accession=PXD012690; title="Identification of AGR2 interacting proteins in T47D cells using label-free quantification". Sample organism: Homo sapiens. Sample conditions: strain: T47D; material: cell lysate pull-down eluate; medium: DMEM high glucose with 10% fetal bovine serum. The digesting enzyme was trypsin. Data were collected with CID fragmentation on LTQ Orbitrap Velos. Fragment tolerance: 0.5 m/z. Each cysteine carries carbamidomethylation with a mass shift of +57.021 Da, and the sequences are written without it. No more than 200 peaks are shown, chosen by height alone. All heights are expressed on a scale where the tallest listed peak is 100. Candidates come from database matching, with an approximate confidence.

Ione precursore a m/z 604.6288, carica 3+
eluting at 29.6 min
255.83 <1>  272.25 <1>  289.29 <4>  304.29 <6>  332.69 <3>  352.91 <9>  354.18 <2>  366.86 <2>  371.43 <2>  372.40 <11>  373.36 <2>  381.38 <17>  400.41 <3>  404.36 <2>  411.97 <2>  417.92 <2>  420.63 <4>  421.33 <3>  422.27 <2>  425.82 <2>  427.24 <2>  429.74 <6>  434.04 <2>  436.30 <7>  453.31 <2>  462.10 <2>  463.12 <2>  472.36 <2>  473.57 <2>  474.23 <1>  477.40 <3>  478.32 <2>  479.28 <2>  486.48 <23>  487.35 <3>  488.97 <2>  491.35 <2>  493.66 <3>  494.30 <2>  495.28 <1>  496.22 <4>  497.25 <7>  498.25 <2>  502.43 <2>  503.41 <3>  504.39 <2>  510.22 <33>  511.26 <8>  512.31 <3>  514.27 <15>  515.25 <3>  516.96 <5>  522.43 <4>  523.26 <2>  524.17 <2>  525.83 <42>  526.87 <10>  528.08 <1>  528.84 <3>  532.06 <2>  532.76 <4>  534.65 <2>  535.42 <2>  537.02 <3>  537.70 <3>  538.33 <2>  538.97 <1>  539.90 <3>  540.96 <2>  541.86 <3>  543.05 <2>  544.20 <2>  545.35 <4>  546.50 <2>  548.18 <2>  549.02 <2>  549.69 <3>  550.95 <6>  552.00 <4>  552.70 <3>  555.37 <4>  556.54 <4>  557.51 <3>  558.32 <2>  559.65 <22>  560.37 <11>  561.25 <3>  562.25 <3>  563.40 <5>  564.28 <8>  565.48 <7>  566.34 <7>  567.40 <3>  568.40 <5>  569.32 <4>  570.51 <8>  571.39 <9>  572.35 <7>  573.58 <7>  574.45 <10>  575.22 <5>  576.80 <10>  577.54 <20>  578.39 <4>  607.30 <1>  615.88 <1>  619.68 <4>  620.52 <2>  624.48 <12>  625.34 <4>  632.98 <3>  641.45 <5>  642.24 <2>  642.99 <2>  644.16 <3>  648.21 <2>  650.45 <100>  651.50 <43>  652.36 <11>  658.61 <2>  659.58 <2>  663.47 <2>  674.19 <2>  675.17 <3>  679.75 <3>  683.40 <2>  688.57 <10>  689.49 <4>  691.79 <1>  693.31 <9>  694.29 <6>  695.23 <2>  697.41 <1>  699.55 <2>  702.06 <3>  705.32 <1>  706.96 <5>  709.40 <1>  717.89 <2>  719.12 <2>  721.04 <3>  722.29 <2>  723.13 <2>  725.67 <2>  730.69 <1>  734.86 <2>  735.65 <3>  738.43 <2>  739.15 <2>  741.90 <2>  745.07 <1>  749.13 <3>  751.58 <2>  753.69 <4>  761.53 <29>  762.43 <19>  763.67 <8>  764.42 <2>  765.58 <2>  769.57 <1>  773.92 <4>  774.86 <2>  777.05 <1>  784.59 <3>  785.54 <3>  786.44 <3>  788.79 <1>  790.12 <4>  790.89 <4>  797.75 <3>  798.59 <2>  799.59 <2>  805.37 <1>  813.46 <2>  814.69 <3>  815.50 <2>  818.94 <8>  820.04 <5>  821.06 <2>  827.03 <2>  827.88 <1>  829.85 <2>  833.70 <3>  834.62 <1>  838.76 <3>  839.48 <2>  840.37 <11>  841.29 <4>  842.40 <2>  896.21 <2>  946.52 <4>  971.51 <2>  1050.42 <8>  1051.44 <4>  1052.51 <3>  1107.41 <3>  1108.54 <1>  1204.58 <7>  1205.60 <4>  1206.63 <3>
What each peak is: 510.22 is y9++, 525.83 is b10++, 560.37 is b11-H2O++, 574.45 is y10++, 1050.42 is b10, 1051.44 is b10 13C, 1204.58 is y11, 1205.60 is y11 13C
Top hit: MLQ[Deamidated]HPGQVSASEEELR
Estimated probability: 0.40
Alternative assignments: MLQHPGQVSASEEELR as its M+1 isotope, probability 0.35; MLQHPGQ[Deamidated]VSASEEELR, probability 0.15
From protein: Isoform 4 of Cyclic AMP-dependent transcription factor ATF-3 (ATF3, P18847-4)